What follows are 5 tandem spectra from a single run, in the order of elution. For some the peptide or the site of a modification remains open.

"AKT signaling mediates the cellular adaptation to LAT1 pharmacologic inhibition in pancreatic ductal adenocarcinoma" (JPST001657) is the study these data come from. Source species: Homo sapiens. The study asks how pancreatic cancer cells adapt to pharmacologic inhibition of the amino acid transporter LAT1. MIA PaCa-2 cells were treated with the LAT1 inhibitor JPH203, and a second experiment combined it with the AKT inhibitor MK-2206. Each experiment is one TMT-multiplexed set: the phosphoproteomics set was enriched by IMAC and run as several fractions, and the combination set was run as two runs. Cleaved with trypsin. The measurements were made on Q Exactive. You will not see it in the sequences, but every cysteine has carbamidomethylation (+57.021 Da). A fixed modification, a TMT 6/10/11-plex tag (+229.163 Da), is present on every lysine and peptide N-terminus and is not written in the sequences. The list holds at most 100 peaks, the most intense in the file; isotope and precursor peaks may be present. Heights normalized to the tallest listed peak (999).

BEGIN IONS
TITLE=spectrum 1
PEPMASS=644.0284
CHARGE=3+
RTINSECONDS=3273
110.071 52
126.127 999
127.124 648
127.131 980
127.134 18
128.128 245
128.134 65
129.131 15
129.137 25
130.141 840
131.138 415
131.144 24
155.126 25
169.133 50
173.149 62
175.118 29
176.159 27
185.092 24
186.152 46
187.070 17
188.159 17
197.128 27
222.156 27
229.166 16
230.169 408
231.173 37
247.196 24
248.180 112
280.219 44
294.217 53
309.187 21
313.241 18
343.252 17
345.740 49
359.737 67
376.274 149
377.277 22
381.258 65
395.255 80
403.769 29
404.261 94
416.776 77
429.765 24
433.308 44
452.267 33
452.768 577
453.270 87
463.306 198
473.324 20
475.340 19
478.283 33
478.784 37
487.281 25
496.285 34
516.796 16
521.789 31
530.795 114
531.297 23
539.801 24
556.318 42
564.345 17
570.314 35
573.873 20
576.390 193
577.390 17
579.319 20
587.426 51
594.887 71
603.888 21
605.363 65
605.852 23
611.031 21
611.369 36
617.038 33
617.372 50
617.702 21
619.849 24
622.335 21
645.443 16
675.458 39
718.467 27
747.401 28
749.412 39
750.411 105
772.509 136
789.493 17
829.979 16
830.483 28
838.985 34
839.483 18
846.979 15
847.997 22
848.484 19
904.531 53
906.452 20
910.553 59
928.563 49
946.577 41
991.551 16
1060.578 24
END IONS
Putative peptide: KMAN[+0.9840]S[+79.9663]SPVLSK, probability 90%
Annotated peaks:
- 126.127: reporter ion
- 127.124: reporter ion
- 127.131: reporter ion
- 127.134: reporter ion
- 128.128: reporter ion
- 128.134: reporter ion
- 129.131: reporter ion
- 129.137: reporter ion
- 130.141: reporter ion
- 131.138: reporter ion
- 131.144: reporter ion
- 169.133: internal-PV-CO
- 185.092: internal-SP
- 187.070: internal-AN[+0.9840]
- 197.128: internal-PV
- 230.169: cleaved tag
- 231.173: cleaved tag iso1
- 294.217: b1 2+
- 359.737: b2 2+
- 376.274: y1
- 377.277: y1 iso1
- 395.255: b3 2+
- 452.768: b4 2+
- 453.270: b4 2+ iso1
- 463.306: y2
- 487.281: b5-H3PO4 2+
- 530.795: b6-H3PO4 2+
- 531.297: b6-H3PO4 2+ iso1
- 576.390: y3
- 577.390: y3 iso1
- 579.319: b7-H3PO4 2+
- 587.426: b1
- 611.369: precursor-H3PO4 3+
- 675.458: y4
- 718.467: b2
- 772.509: y5
- 904.531: b4
- 928.563: y7-H3PO4
- 1060.578: b6-H3PO4

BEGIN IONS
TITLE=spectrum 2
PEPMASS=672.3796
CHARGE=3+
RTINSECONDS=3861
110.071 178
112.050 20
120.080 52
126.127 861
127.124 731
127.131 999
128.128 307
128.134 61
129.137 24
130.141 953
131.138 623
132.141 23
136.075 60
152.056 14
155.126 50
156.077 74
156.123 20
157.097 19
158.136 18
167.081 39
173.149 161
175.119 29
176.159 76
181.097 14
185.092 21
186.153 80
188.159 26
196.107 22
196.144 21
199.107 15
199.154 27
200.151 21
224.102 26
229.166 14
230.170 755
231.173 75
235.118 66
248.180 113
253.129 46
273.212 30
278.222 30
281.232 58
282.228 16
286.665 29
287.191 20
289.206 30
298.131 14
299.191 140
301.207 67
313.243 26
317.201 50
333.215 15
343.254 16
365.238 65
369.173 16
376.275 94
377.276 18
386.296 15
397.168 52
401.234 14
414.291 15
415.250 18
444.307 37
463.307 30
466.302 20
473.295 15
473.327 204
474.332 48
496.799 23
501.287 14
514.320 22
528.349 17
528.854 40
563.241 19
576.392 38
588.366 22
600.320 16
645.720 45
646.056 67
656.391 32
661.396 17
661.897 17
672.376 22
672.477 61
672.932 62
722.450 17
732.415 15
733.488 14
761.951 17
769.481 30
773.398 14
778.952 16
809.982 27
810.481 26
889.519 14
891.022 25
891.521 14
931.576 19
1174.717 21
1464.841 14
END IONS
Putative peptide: S[+79.9663]PSLFGTEGKPK, probability 80%; else SPS[+79.9663]LFGTEGKPK, probability 5%
Annotated peaks (best match):
- 120.080: F immonium
- 126.127: reporter ion
- 127.124: reporter ion
- 127.131: reporter ion
- 128.128: reporter ion
- 128.134: reporter ion
- 129.137: reporter ion
- 130.141: reporter ion
- 131.138: reporter ion
- 132.141: reporter ion iso1
- 230.170: cleaved tag
- 231.173: cleaved tag iso1
- 369.173: a1
- 376.275: y1
- 377.276: y1 iso1
- 397.168: b1
- 444.307: y4 2+
- 473.327: y2
- 474.332: y2 iso1
- 563.241: b3-H2O
- 661.396: y8 2+
- 661.897: y8 2+ iso1
- 672.376: precursor 3+
- 809.982: y11 2+
- 810.481: y11 2+ iso1
- 1174.717: y7

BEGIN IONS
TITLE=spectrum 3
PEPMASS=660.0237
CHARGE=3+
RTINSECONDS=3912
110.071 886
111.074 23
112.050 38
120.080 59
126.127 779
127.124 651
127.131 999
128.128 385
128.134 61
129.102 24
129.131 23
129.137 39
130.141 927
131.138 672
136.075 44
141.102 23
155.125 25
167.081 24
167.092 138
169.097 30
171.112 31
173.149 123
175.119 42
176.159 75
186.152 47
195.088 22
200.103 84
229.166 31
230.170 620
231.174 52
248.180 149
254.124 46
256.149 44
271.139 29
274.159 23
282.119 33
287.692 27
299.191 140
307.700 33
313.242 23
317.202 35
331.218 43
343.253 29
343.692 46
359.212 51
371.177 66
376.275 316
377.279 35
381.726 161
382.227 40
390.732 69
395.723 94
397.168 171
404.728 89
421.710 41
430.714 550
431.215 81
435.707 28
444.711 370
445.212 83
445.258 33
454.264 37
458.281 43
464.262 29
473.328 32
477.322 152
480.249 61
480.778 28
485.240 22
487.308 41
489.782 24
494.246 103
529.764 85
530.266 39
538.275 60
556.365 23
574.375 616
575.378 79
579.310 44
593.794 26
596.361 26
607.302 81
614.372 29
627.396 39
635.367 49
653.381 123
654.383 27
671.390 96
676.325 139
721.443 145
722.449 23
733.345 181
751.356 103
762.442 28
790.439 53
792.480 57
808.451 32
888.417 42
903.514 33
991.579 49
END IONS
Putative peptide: S[+79.9663]PLSGHVAQAFPTK, probability 99%
Cleavage: one end was not made by the enzyme
Annotated peaks:
- 110.071: H immonium
- 111.074: H immonium iso1
- 120.080: F immonium
- 126.127: reporter ion
- 127.124: reporter ion
- 127.131: reporter ion
- 128.128: reporter ion
- 128.134: reporter ion
- 129.131: reporter ion
- 129.137: reporter ion
- 130.141: reporter ion
- 131.138: reporter ion
- 167.092: internal-GH-CO
- 171.112: internal-VA
- 195.088: internal-GH
- 200.103: internal-AQ
- 230.170: cleaved tag
- 231.174: cleaved tag iso1
- 271.139: internal-AQA
- 282.119: internal-SGH
- 287.692: y3 2+
- 376.275: y1
- 377.279: y1 iso1
- 395.723: b6-H3PO4 2+
- 397.168: b1
- 435.707: b6-H2O 2+
- 444.711: b6 2+
- 445.212: b6 2+ iso1
- 445.258: b7-H3PO4 2+
- 477.322: y2
- 480.778: b8-H3PO4 2+
- 485.240: b7-H2O 2+
- 494.246: b7 2+
- 529.764: b8 2+
- 530.266: b8 2+ iso1
- 556.365: y3-H2O
- 574.375: y3
- 575.378: y3 iso1
- 579.310: a3
- 593.794: b9 2+
- 596.361: b4-H3PO4
- 607.302: b3
- 653.381: b5-H3PO4
- 654.383: b5-H3PO4 iso1
- 676.325: b4-H2O
- 721.443: y4
- 722.449: y4 iso1
- 733.345: b5-H2O
- 751.356: b5
- 790.439: b6-H3PO4
- 792.480: y5
- 888.417: b6
- 903.514: y6-NH3
- 991.579: y7

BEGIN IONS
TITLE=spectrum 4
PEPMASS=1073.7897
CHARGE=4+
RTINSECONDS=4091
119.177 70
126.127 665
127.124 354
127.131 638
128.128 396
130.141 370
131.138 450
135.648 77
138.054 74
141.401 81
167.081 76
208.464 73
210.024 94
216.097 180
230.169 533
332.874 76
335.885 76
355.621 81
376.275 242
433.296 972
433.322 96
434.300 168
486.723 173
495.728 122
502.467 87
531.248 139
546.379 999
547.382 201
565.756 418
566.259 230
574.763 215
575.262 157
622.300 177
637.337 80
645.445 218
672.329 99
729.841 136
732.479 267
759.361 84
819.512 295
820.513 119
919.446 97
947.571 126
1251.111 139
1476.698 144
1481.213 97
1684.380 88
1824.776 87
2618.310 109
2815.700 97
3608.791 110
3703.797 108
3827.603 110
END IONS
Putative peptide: MSHSSSGSAS[+79.9663]LSQVSPGKETDQTETVSVQSSVLGK selected as M+2, probability 35%; else MSHSSSGSASLSQVS[+79.9663]PGKETDQTETVSVQSSVLGK selected as M+2, probability 30%; else MSHSSSGSASLSQVS[+79.9663]PGKETDQ[+0.9840]TETVSVQSSVLGK selected as M+1, probability 5%; else MSHSSSGSASLS[+79.9663]QVSPGKETDQTETVSVQSSVLGK selected as M+2, probability 5%
Annotated peaks (best match):
- 126.127: reporter ion
- 127.124: reporter ion
- 127.131: reporter ion
- 128.128: reporter ion
- 130.141: reporter ion
- 131.138: reporter ion
- 216.097: internal-SQ
- 230.169: cleaved tag
- 376.275: y1
- 433.296: y2
- 434.300: y2 iso1
- 486.723: b8-H2O 2+
- 495.728: b8 2+
- 531.248: b9 2+
- 546.379: y3
- 547.382: y3 iso1
- 565.756: b10-H3PO4 2+
- 566.259: b10-H3PO4 2+ iso1
- 622.300: b11-H3PO4 2+
- 645.445: y4
- 672.329: b4
- 729.841: b13-H3PO4 2+
- 732.479: y5
- 759.361: b5
- 819.512: y6
- 820.513: y6 iso1
- 947.571: y7
- 1251.111: b21-H3PO4 2+

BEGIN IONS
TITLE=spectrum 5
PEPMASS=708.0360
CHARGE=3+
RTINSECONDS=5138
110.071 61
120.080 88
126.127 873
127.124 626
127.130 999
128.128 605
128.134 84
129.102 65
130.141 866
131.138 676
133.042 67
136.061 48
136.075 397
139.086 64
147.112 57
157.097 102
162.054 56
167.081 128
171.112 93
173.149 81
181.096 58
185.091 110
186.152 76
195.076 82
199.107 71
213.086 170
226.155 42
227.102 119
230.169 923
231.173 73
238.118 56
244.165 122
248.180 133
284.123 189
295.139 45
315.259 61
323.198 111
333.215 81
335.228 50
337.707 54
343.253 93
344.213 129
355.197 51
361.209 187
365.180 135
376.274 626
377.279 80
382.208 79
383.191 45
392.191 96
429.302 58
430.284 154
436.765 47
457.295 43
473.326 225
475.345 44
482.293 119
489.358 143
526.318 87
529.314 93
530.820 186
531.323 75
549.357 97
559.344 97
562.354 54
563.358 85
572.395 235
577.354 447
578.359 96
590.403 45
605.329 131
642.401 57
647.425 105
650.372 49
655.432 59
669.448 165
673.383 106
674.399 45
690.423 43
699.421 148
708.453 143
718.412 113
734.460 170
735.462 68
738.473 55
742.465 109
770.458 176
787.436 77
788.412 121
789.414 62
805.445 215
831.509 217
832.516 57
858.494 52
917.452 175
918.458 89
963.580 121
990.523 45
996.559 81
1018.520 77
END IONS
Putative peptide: NLSFNELY[+79.9663]PSGTLK selected as M+1, probability 95%
Annotated peaks:
- 120.080: F immonium
- 126.127: reporter ion
- 127.124: reporter ion
- 127.130: reporter ion
- 128.128: reporter ion
- 128.134: reporter ion
- 130.141: reporter ion
- 131.138: reporter ion
- 136.075: Y immonium
- 230.169: cleaved tag
- 231.173: cleaved tag iso1
- 344.213: b1
- 376.274: y1
- 377.279: y1 iso1
- 429.302: a2
- 457.295: b2
- 489.358: y2
- 526.318: b3-H2O
- 572.395: y3-H2O
- 590.403: y3
- 647.425: y4
- 673.383: b4-H2O
- 734.460: y5
- 735.462: y5 iso1
- 787.436: b5-H2O
- 788.412: b5-NH3
- 789.414: b5-NH3 iso1
- 805.445: b5
- 831.509: y6
- 832.516: y6 iso1
- 917.452: b6-NH3
- 918.458: b6-NH3 iso1